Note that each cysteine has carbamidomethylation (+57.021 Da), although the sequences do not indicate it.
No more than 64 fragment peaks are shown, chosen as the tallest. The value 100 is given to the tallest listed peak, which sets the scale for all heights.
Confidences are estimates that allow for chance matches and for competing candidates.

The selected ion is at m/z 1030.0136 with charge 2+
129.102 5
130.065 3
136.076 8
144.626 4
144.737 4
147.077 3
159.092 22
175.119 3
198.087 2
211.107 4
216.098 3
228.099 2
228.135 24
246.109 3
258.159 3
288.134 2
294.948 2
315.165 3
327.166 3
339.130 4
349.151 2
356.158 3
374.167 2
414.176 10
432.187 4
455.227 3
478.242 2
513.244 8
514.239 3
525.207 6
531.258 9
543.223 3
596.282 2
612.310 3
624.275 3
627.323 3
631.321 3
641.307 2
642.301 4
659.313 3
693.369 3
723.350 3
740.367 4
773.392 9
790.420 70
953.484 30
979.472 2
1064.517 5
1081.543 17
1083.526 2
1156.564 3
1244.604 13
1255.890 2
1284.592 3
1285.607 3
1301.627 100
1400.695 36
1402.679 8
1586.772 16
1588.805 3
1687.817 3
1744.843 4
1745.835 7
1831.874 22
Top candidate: VQSGTWVGYQYPGYRGLQ
Probability: 99%
Competing matches: -
Mods: none; Elemental formula: C95H135N25O27; Precursor mass error: +8.1 ppm; Explained intensity: 79%; Bond coverage: 12 of 17; Protein match: Beta-crystallin B2 (CRYBB2, P43320); Taxon: Homo sapiens; Specificity: one end was not made by the enzyme; Residues whose order the peaks leave open: V1-Q2, G13-L17
Peaks accounted for:
136.076  imm Y
147.077  y1
159.092  imm W
198.087  QS-18 internal
211.107  b2-17
216.098  QS internal
228.099  SGT-18 internal
228.135  b2
246.109  SGT internal
288.134  TW internal
315.165  b3
349.151  GYQ internal
374.167  QSGT internal
432.187  SGTW internal
455.227  b5-18
631.321  a6
641.307  b6-18
659.313  b6
693.369  y6
740.367  b7-18
773.392  y7-17
790.420  y7
953.484  y8
1064.517  y9-17
1081.543  y9
1244.604  y10
1284.592  y11-17
1301.627  y11
1400.695  y12
1586.772  y13
1687.817  y14
1744.843  y15
1745.835  y15 M+1
1831.874  y16

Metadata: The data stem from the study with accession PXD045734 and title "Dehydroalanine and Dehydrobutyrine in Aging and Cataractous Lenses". Biological source: Homo sapiens. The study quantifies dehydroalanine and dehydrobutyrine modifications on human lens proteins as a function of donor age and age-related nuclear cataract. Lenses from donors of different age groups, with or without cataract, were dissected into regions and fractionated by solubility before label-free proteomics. Sample details: material: lens fiber cells; extract: urea-insoluble fraction; lens region: outer nucleus. Cleavage enzyme: trypsin. Fragmentation was carried out by HCD, with Q Exactive as the instrument.